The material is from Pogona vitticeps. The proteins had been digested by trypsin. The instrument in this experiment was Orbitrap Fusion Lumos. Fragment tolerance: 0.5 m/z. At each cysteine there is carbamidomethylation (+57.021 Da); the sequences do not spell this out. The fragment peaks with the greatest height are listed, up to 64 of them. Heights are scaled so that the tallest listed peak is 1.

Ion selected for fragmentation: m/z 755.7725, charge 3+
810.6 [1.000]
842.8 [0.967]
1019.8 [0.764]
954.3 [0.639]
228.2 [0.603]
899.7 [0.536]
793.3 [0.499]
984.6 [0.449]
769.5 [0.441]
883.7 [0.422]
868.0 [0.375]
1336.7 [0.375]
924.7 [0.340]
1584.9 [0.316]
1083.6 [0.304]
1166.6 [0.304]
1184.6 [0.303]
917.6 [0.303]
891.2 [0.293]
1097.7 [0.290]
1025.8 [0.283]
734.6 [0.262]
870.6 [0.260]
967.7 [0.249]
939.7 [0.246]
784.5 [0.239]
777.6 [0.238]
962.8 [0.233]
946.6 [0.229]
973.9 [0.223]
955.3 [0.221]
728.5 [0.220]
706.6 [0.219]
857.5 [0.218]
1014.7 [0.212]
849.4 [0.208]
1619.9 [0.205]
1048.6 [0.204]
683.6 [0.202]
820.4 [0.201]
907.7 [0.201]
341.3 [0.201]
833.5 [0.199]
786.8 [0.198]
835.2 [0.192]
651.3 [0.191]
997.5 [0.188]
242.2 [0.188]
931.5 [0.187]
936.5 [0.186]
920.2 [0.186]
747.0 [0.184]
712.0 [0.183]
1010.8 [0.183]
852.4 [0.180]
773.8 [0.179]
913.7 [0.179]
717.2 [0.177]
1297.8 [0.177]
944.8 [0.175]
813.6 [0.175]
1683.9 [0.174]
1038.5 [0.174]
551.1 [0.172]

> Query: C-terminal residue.
K, that is, lysine.

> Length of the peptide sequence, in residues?
Peptide length = 20 residues.

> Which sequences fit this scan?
{"VQIQIVGDDLTVTNPKRIQK": "confident"}

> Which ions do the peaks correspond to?
y6 (769.5), y7 (883.7), y8 (984.6), y10 (1184.6), y11 (1297.8), y14 (1584.9), y14^2 (793.3), y15 (1683.9), y15^2 (842.8), y18^2 (1019.8), b2 (228.2), b3 (341.3), b17^2 (939.7), y8-17 (967.7), y15-18^2 (833.5), y18-18^2 (1010.8), y9 or y19^2 (1083.6)

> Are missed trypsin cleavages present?
Uncut after K16 and R17; total 2.

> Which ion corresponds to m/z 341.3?
The peak at m/z 341.3 is the ion b3, which here means the first 3 residues (VQI), charge 1+.